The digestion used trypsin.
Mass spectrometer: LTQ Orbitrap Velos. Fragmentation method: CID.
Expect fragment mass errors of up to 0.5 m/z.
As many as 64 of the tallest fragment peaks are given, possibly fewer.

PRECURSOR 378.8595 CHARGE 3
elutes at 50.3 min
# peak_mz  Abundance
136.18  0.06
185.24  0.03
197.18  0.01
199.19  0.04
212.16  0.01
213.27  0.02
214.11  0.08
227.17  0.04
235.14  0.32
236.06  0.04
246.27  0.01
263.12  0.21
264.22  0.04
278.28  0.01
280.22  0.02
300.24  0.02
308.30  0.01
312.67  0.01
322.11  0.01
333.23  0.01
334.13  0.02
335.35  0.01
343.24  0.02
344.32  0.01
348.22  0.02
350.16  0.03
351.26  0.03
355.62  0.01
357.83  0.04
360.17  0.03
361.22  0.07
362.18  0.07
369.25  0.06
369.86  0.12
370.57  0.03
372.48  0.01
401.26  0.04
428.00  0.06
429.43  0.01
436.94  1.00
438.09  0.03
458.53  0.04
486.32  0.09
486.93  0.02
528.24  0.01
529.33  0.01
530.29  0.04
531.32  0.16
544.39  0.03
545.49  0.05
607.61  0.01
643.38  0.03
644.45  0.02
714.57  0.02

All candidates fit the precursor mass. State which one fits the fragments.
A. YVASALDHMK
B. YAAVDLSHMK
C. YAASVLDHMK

YVASALDHMK, choice A.

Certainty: secure
Interpreted peaks: a2 at 235.14, b2 at 263.12, b3 at 334.13, y6++ at 357.83, y7++ at 401.26, y8++ at 436.94, y9++ at 486.32, y4 at 530.29, y5 at 643.38